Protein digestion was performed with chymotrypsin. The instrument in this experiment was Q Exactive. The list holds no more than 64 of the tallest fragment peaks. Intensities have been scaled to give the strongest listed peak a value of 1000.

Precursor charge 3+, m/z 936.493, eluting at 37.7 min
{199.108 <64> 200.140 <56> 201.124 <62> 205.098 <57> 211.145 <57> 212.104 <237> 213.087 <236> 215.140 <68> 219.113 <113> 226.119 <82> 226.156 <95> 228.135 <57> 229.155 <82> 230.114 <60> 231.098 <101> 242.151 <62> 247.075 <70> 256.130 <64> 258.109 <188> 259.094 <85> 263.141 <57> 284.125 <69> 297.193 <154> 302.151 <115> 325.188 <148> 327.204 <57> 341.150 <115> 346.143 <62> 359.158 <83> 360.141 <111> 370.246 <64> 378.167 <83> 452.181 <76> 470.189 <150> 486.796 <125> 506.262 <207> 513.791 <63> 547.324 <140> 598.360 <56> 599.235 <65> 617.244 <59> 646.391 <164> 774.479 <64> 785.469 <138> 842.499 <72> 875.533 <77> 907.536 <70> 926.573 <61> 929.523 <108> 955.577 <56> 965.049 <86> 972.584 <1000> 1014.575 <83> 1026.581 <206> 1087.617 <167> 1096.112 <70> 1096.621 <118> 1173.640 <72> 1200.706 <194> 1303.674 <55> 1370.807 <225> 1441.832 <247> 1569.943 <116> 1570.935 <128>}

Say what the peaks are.
m/z 547.32: y5
m/z 646.39: y6
m/z 774.48: y7
m/z 875.53: y8
m/z 972.58: y9
m/z 486.80: y9^2+
m/z 1087.62: y10
m/z 1200.71: y11
m/z 1370.81: y13
m/z 1441.83: y14
m/z 1569.94: y15
m/z 785.47: y15^2+
m/z 907.54: y17^2+
m/z 965.05: y18^2+
m/z 1014.58: y19^2+
m/z 1096.11: y20^2+
m/z 258.11: b3
m/z 359.16: b4
m/z 617.24: b6
m/z 341.15: b4-H2O
m/z 470.19: b5-H2O
m/z 599.24: b6-H2O
m/z 230.11: a3
m/z 199.11: internal-PT
m/z 200.14: internal-KA
m/z 213.09: internal-DP
m/z 231.10: internal-TE
m/z 242.15: internal-AGI
m/z 247.08: internal-DM
m/z 259.09: internal-EE
m/z 263.14: internal-YV
m/z 327.20: internal-PTK
m/z 346.14: internal-VDM
m/z 360.14: internal-TEE
m/z 370.25: internal-IKAG
m/z 378.17: internal-YVD
m/z 1096.62: y20^2+ isotope
m/z 1570.94: y15 isotope

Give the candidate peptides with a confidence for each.
* N[+0.9840]AATEEYVDMIKAGIIDPTKVSRTAL (high)